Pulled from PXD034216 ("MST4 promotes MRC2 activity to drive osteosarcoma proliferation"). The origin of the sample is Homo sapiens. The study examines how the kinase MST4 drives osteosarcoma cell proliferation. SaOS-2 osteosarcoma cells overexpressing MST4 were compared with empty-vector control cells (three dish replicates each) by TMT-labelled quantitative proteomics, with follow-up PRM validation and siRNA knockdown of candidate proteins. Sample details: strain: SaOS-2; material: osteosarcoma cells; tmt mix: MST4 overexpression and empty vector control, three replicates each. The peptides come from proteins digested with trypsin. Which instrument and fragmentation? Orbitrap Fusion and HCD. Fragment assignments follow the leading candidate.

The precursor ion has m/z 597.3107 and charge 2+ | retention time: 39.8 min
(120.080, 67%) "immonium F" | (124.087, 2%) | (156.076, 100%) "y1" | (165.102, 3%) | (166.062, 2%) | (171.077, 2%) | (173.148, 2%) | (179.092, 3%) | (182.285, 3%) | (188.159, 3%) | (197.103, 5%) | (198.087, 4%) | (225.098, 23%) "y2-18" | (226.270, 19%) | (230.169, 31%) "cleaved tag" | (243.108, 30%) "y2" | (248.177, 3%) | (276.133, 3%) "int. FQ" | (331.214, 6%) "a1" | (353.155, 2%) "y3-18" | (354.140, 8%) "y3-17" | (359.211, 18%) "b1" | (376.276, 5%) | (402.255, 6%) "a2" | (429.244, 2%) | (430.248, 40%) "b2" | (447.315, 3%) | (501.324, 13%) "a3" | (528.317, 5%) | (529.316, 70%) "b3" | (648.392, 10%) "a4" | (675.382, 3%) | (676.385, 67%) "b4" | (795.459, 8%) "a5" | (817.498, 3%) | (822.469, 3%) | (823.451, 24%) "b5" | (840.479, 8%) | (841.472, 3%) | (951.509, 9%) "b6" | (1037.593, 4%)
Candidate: (+229.16)-EAVFFQSH
ID confidence: high
Runners-up: nothing close
Monoisotopic mass: 1192.6080 Da; Matched intensity: 86%; Protein match: DNA-directed RNA polymerase II subunit RPB9 (POLR2I, P36954); Taxon: Homo sapiens; Precursor neutral mass: 1192.607 Da; Order not fixed by the main ion series: none